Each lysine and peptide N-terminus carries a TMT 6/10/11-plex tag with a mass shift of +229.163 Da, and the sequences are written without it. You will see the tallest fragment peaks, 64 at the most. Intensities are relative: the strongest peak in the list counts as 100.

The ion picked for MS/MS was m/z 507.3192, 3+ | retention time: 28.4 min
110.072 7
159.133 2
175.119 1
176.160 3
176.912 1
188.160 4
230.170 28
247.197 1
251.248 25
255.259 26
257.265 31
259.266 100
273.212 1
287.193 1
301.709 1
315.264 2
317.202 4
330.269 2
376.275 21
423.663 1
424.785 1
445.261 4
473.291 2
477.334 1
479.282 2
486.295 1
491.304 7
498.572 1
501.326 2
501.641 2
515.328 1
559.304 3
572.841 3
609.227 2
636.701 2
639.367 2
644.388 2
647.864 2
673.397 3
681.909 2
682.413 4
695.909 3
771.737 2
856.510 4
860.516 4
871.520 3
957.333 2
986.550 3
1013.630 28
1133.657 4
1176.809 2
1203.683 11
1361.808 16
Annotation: 376.275 y1 +K; 491.304 y2 +D; 424.785 y3^2 +K; 317.202 b1 +S; 445.261 b2 +Q; 559.304 b3 +N; 515.328 b5^2 +LK; 572.841 b6^2 +D; 473.291 y2-H2O; 501.641 precursor-NH3^3; 230.170 tag ion
Matches:
* SQNLKDK	good
Elemental formula: C58[13C]12H121N14[15N]3O19
Precursor error: +1.3 ppm
Explained intensity: 19%
Cleavages seen: 6 of 6
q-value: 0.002
Organism: Pisum sativum
Residues the ladder does not order: none

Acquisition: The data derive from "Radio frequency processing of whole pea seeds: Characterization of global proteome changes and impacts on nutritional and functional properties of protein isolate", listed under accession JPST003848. The origin of the sample is Lathyrus oleraceus subsp. oleraceus. Sample conditions: material: seed protein isolate. The peptides come from proteins digested with trypsin. Acquisition instrument: Q Exactive.